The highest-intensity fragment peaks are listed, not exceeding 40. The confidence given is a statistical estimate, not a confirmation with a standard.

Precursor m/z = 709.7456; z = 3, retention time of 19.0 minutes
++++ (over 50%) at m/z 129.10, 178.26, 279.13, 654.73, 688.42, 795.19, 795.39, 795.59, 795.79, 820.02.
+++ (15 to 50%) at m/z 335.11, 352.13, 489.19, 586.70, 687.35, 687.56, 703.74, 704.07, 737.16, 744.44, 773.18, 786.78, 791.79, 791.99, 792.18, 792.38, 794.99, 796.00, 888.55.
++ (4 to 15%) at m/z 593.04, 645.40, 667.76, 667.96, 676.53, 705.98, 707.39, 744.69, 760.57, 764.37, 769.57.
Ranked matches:
1. ARGPKKHLKRVAAPKHWM(ox), probability 55%
Measured neutral mass: 2126.215 Da
Fragment matches:
  352.13 y2
  489.19 y3
  888.55 b8
  820.02 b15^2+
  688.42 precursor-CH4SO^3+
  703.74 precursor-H2O^3+
  704.07 precursor-NH3^3+

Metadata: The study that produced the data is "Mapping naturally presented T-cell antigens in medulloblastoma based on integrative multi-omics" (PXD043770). Organism(s): Homo sapiens. There was no protease digestion in this experiment. Instrument and fragmentation method: Orbitrap Fusion Lumos, HCD.